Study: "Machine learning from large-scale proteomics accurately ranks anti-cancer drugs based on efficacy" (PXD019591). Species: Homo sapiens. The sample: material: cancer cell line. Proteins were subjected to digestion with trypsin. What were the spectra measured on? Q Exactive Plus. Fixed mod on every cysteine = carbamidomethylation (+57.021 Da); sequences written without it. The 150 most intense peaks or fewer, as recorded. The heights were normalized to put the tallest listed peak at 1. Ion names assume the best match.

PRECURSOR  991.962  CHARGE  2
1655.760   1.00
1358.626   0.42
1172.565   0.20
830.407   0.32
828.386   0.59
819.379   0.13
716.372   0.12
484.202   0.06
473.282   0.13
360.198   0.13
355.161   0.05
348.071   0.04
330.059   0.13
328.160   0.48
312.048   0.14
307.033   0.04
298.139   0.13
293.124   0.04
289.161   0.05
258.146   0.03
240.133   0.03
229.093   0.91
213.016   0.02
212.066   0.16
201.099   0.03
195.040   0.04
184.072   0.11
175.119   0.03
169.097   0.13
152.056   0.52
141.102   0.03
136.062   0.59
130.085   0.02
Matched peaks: y1 175.119, y2 289.161, y3 360.198, y4 473.282, y6 716.372, y7 830.407, y10 1172.565, y12 1358.626, y15 1655.760, y15^2 828.386, b2 229.093, b3 328.160, y15-H2O^2 819.379, b2-NH3 212.066, a2 201.099, int PA-CO 141.102, int PA 169.097, int PAE 298.139, int PAEG 355.161, int PAEGE 484.202
Hits:
  NNVPAEGENEVNNELANR | 0.99
Modified residues: none
Molecular formula: C79H127N27O33
Calculated mass: 1981.9090 Da
Matched intensity: 74%
Cleavages seen: 10 of 17
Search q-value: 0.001
Protein: CYFIP-related Rac1 interactor B (CYRIB, Q9NUQ9)
Order taken from the database: P4-E6, G7-E8, N9-V11, N13-E14